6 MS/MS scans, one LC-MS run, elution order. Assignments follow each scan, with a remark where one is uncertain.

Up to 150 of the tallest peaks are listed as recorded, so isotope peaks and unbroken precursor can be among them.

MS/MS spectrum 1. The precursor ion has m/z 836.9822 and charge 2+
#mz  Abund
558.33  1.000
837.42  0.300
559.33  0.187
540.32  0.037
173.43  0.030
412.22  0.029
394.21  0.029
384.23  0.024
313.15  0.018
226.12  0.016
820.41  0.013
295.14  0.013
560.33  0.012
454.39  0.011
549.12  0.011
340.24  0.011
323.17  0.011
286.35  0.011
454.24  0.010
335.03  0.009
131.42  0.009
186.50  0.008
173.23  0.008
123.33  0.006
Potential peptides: no peptide assigned
Observed mass: 1671.950 Da

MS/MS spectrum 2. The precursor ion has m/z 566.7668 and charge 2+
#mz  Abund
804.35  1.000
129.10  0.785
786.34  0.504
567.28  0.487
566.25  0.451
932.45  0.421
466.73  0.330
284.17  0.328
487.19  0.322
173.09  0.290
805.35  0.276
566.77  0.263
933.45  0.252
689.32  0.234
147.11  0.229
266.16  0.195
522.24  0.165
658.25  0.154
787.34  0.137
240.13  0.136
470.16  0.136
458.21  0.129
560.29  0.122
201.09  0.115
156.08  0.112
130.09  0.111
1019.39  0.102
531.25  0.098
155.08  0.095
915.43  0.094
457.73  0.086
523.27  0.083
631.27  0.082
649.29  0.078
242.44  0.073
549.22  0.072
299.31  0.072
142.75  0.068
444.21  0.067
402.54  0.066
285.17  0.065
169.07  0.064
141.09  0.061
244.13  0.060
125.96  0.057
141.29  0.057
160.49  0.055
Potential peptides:
- AEKDEFEHK (confidence 99%)
Modifications: none
Formula: C49H73N13O18
Calculated mass: 1131.5197 Da
Share of listed intensity explained: 67%
Source protein: Heat shock 70 kDa protein 1A (HSPA1A, P0DMV8)
Protein positions: 587-595
Observed mass: 1131.519 Da
Labelled peaks: 129.10 is y_1-H2O; 130.09 is y_1-NH3; 147.11 is y_1; 173.09 is a_2; 201.09 is b_2; 244.13 is int KD; 266.16 is y_2-H2O; 284.17 is y_2; 444.21 is b_4; 457.73 is y_7-H2O++; 458.21 is y_7-NH3++; 466.73 is y_7++; 522.24 is y_8-H2O++; 531.25 is y_8++; 560.29 is y_4; 566.77 is prec++; 689.32 is y_5; 786.34 is y_6-H2O; 804.35 is y_6; 805.35 is y_6 M+1; 915.43 is y_7-NH3; 932.45 is y_7; 933.45 is y_7 M+1

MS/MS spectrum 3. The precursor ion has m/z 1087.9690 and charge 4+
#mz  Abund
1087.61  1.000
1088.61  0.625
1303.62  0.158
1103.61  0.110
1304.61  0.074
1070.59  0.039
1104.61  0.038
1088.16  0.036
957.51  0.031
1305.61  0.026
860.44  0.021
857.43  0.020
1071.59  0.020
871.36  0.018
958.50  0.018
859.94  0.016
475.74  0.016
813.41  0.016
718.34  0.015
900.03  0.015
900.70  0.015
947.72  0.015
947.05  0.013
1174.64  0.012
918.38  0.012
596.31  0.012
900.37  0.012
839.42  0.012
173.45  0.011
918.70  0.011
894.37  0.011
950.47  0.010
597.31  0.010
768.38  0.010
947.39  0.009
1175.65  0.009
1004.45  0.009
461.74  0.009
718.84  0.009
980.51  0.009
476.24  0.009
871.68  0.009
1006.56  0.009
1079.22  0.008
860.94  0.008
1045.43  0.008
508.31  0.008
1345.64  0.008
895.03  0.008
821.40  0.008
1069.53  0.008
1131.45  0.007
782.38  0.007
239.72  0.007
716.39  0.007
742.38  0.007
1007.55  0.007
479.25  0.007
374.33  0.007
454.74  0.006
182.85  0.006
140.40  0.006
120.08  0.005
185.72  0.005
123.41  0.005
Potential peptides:
- LLRDDEAHLQEDQGEEECFHDCSASFEEEPGADKVENK (confidence 90%)
Modifications: none
Formula: C180H270N50O72S2
Calculated mass: 4347.8445 Da
Share of listed intensity explained: 17%
Source protein: Tetratricopeptide repeat protein 1 (TTC1, Q99614)
Protein positions: 45-82
Observed mass: 4347.847 Da
Labelled peaks: 120.08 is Imm-F; 475.74 is b_8++; 476.24 is b_8++ M+1; 479.25 is y_9++; 596.31 is b_10++; 718.34 is b_12++; 718.84 is b_12++ M+1; 742.38 is b_6; 782.38 is b_13++; 813.41 is b_7; 860.44 is y_8; 871.68 is b_22+++; 950.47 is b_8; 957.51 is y_9; 1004.45 is b_17++; 1045.43 is b_27+++; 1069.53 is y_10-NH3; 1131.45 is b_29+++; 1303.62 is b_11-NH3; 1304.61 is b_11-NH3 M+1; 1305.61 is b_11-NH3 M+2

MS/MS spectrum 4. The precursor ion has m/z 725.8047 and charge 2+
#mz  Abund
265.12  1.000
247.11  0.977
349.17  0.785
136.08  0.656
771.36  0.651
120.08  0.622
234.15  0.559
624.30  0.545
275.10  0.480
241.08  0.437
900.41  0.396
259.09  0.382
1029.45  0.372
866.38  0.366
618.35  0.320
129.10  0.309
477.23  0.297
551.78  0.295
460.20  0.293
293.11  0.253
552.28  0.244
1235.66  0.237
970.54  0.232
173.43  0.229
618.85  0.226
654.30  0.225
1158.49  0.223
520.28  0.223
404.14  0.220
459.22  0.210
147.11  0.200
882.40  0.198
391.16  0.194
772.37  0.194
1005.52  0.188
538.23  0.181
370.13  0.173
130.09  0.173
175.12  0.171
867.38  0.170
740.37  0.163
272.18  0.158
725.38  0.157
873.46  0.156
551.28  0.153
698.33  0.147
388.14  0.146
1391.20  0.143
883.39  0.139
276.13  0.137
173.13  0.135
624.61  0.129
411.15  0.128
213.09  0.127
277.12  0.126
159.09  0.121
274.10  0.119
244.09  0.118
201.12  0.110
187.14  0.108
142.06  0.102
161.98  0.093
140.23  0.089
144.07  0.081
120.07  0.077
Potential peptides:
- EYEEEFFQN[Deamidated]SK (confidence 99%)
Modifications: deamidation on N9
Formula: C65H87N13O25
Calculated mass: 1449.5936 Da
Share of listed intensity explained: 60%
Source protein: Dynamin-like GTPase OPA1, mitochondrial (OPA1, O60313)
Protein positions: 517-527
Observed mass: 1449.595 Da
Labelled peaks: 120.08 is Imm-F; 129.10 is y_1-H2O; 130.09 is y_1-NH3; 136.08 is Imm-Y; 147.11 is y_1; 234.15 is y_2; 241.08 is int EE-H2O; 244.09 is int QN[Deamidated]; 259.09 is int EE; 265.12 is a_2; 275.10 is b_2-H2O; 276.13 is int FQ; 277.12 is int EF; 293.11 is b_2; 349.17 is y_3; 391.16 is int FQN[Deamidated]; 404.14 is b_3-H2O; 459.22 is y_4-H2O; 460.20 is y_4-NH3; 477.23 is y_4; 538.23 is int FFQN[Deamidated]; 624.30 is y_5; 771.36 is y_6; 772.37 is y_6 M+1; 882.40 is y_7-H2O; 883.39 is y_7-NH3; 900.41 is y_7; 1029.45 is y_8; 1158.49 is y_9

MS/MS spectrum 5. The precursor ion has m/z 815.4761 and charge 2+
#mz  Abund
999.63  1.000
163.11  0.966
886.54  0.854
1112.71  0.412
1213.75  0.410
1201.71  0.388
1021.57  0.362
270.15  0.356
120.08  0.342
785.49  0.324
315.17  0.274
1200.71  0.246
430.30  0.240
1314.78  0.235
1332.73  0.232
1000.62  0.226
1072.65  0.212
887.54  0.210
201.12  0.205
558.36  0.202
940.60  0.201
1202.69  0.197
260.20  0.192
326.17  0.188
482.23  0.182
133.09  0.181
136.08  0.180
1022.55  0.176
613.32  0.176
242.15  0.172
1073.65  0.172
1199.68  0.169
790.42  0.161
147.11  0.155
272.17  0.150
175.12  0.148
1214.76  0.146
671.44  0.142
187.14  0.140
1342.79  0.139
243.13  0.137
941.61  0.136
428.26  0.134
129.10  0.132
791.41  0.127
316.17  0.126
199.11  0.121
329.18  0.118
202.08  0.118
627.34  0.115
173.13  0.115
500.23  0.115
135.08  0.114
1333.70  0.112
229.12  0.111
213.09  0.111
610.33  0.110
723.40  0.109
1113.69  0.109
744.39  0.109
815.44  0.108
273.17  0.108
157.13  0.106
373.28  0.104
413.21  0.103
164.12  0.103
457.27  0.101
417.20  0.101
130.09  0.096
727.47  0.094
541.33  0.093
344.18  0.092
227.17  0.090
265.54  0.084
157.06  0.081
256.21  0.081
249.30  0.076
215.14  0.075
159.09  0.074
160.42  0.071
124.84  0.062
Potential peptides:
- SSIETLLTNIQGLLK (confidence 99%)
Modifications: none
Formula: C72H128N18O24
Calculated mass: 1628.9349 Da
Share of listed intensity explained: 40%
Source protein: Dachshund homolog 1 (DACH1, Q9UI36)
Protein positions: 616-630
Observed mass: 1628.938 Da
Labelled peaks: 129.10 is y_1-H2O; 130.09 is y_1-NH3; 147.11 is y_1; 157.06 is b_2-H2O; 260.20 is y_2; 270.15 is b_3-H2O; 326.17 is int IET-H2O; 329.18 is int LTN; 344.18 is int IET; 373.28 is y_3; 417.20 is b_4; 430.30 is y_4; 457.27 is int IETL; 500.23 is b_5-H2O; 541.33 is y_5-NH3; 558.36 is y_5; 613.32 is b_6-H2O; 671.44 is y_6; 785.49 is y_7; 886.54 is y_8; 887.54 is y_8 M+1; 999.63 is y_9; 1112.71 is y_10; 1213.75 is y_11; 1214.76 is y_11 M+1; 1342.79 is y_12

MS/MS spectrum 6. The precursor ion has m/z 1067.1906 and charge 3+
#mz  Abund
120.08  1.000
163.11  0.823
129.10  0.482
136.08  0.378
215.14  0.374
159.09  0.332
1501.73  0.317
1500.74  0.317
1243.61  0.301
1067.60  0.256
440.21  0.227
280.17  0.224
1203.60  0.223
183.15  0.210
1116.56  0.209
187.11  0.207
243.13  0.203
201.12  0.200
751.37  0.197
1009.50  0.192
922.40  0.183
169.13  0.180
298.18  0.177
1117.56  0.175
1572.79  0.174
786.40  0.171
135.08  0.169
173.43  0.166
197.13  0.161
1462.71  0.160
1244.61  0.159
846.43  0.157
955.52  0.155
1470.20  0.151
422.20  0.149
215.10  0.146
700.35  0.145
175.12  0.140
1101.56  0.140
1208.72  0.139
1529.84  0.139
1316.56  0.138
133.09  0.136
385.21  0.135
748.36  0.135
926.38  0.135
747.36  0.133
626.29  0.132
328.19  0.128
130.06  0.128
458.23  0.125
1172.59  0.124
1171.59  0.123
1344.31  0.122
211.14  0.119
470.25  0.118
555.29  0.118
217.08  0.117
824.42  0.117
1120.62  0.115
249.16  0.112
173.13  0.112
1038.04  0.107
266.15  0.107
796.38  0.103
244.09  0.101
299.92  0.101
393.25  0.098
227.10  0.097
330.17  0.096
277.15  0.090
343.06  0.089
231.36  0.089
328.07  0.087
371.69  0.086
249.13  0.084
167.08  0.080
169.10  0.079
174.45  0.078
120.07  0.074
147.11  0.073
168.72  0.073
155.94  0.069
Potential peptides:
- EIAGSLEAALTDVLEDAPAESPYC[Carbamidomethyl]LLASHR with an M+1 precursor (confidence 90%)
Modifications: carbamidomethylation on C24
Formula: C138H220N36O49S
Calculated mass: 3197.5551 Da
Share of listed intensity explained: 26%
Source protein: Conserved oligomeric Golgi complex subunit 2 (COG2, Q14746)
Protein positions: 392-421
Observed mass: 3198.550 Da (M+1 peak)
Labelled peaks: 136.08 is Imm-Y; 175.12 is y_1; 215.14 is a_2; 243.13 is b_2; 328.19 is int DVL; 330.17 is int SLE; 385.21 is int LEAA; 440.21 is b_5-H2O; 458.23 is b_5; 470.25 is y_4; 700.35 is b_7; 786.40 is y_14++; 824.42 is b_9-H2O; 955.52 is b_10; 1116.56 is y_9; 1117.56 is y_9 M+1; 1171.59 is b_12; 1172.59 is b_12 M+1; 1203.60 is y_10; 1470.20 is y_28-NH3++; 1500.74 is y_13

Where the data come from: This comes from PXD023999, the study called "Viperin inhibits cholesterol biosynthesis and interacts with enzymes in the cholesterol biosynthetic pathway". The sample derives from Homo sapiens. Experimental condition: strain: HEK293T; material: cells; genotype: 3x-FLAG-viperin overexpression; treatment: anti-FLAG pull-down; extract: anti-FLAG immunoprecipitation. The protein sample was treated with trypsin for digestion. Fragmentation was carried out by HCD, with Orbitrap Fusion as the instrument.